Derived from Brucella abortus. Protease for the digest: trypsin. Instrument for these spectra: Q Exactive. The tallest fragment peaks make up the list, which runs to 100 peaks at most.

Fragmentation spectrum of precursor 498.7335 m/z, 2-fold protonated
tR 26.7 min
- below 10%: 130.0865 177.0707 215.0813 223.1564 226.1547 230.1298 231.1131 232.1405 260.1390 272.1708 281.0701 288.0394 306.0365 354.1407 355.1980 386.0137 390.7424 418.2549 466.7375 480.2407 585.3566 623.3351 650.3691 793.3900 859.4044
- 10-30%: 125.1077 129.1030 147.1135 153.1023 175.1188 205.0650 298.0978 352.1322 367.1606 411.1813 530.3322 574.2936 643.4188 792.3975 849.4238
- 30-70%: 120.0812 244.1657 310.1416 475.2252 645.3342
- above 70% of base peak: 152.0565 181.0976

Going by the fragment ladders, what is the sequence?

Precursor m/z 498.7335 at 2+ works out to 995.452 Da neutral mass.

The y-ion series, read from the C-terminus, with a start of 19.018 (water plus a proton):
y1 175.1188: +156.1010 = R
y ion 475.2252: +300.1064 = a gap that may be H + Y, or N + W (this step gives no order)
y ion 574.2936: +99.0684 = V
y ion 645.3342: +71.0406 = A
y ion 792.3975: +147.0633 = F
y ion 849.4238: +57.0263 = G
Delta (MH+ - last y): 147.04 = M(+15.99)

b series (read from the N-terminus; start 1.007, a proton):
b2 205.0650: +204.0577 = a gap that may be G + M(+15.99) (this step gives no order)
b3 352.1322: +147.0672 = F

So far the sequence reads M(+15.99)GFAV(300.1064 Da)R, with masses in place of the unread parts.

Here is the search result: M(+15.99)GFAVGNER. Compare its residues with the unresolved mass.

300.1064 Da is GNE, whose residues add up to 300.107.
Its calculated mass is 995.449 Da, and the precursor gives 995.452.

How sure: 99%
Fragment annotation:
- 120.0812: immonium F
- 175.1188: y1
- 177.0707: a2
- 205.0650: b2
- 352.1322: b3
- 475.2252: y4
- 574.2936: y5
- 645.3342: y6
- 792.3975: y7
- 849.4238: y8